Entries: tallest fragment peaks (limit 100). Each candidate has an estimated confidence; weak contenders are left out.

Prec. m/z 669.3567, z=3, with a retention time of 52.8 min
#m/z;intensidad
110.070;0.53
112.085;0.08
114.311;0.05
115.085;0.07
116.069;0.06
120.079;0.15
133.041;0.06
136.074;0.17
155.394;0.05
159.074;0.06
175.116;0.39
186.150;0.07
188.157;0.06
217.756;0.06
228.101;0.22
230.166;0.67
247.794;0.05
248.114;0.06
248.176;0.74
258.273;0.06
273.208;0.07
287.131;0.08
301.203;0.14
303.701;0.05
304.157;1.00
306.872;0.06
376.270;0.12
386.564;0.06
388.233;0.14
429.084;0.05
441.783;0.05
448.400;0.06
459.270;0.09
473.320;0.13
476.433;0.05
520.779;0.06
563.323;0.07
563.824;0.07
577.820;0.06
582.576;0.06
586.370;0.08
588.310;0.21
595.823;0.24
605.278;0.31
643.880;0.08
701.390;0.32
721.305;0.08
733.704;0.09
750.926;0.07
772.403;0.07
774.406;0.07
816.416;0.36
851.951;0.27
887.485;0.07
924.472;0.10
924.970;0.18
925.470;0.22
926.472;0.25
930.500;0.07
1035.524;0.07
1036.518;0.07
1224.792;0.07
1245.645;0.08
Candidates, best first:
#1 [TMT6plex]-ASAELDIK[TMT6plex]DVSDER (high)
Modified residues: a TMT 6/10/11-plex tag on the N-terminus and a TMT 6/10/11-plex tag on K8; Chemical formula: C79[13C]8H146N20[15N]2O31; Bonds covered: 11 of 13; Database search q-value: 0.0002; Observed mass: 2005.048 Da; Residues the ladder does not order: I7-K8, S11-D12
Fragment matches: R-NH3 immonium = 112.09 | internal SA = 159.07 | y1 = 175.12 | cleaved tag = 230.17 | a1 = 273.21 | y2-NH3 = 287.13 | b1 = 301.20 | y2 = 304.16 | b2 = 388.23 | b3 = 459.27 | internal DIK[TMT6plex] = 586.37 | b4 = 588.31 | y8²⁺ = 595.82 | y5 = 605.28 | b8²⁺ = 643.88 | b5 = 701.39 | b10²⁺ = 750.93 | b6 = 816.42 | b12²⁺ = 851.95

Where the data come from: Sample: Mus musculus. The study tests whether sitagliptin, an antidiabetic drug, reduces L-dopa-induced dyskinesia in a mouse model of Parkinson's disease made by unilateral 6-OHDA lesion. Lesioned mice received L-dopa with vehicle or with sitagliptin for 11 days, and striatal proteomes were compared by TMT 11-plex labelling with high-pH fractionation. Conditions of this sample: run type: fraction series; material: striatum; mixed conditions: vehicle + L-dopa and sitagliptin + L-dopa; fraction: fraction 03. Digestion: trypsin. Instrument: Orbitrap Exploris 240; fragmentation: HCD.